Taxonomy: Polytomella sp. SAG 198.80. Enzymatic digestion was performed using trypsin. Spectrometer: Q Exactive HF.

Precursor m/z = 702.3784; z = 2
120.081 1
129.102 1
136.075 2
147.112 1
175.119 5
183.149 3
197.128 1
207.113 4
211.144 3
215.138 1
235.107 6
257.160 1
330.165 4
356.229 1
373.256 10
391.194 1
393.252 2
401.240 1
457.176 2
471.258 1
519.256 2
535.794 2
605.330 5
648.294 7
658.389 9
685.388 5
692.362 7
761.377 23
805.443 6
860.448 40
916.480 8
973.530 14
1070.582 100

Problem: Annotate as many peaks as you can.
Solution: 175.12 [y1 +R]; 391.19 [y3 +TD]; 519.26 [y4 +Q]; 648.29 [y5 +E]; 761.38 [y6 +L]; 860.45 [y7 +V]; 973.53 [y8 +I]; 1070.58 [y9 +P]; 535.79 [y9++]; 235.11 [b2 +AY]; 207.11 [a2]; 183.15 [int. PI-CO]; 197.13 [int. VP]; 211.14 [int. PI]; 136.08 [immonium Y]

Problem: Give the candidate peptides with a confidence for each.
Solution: AYVPIVLEQTDR
Confidence: very strong, 99%

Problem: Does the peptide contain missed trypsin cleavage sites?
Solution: None present.

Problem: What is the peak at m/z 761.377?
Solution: m/z 761.377 is due to y6, that is, the last 6 residues (LEQTDR), charge 1+.

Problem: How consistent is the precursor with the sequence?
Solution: The m/z calculates to 702.3801, so the error is -2.4 ppm.